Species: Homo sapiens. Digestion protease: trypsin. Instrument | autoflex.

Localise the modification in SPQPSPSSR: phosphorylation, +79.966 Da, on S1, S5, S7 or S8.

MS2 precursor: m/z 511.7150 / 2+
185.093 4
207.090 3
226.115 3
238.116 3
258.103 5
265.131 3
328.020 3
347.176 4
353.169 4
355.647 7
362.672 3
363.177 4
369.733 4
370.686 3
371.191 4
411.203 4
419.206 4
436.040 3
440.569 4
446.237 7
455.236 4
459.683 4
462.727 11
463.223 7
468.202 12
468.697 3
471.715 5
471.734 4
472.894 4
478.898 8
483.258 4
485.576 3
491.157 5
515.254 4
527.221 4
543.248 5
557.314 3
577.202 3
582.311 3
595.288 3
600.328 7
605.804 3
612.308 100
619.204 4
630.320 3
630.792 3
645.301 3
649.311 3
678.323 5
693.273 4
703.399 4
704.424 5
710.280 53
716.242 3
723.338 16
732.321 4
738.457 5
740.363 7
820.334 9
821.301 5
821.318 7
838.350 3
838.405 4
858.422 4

The modification must be on S5, not on S7, to fit y4 at 446.237 and b5 at 577.202. The ion evidence from y4 at 446.237 and b5 at 577.202 matches a modified S5 and not a modification on S8. y6 2+ at 355.647, y8 2+ at 468.202 and y6 at 710.280: consistent with S5, not with S1. S5 bears the modification, and the peptide is SPQPS[Phospho]PSSR.

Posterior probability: 0.98
Identified fragments:
446.24  y4
710.28  y6
355.65  y6 2+
838.35  y7
468.20  y8 2+
185.09  b2
577.20  b5
515.25  y5-H3PO4
612.31  y6-H3PO4
740.36  y7-H3PO4
820.33  y7-H2O
821.32  y7-NH3
370.69  y7-H3PO4 2+
459.68  y8-NH3 2+
462.73  parent-H3PO4 2+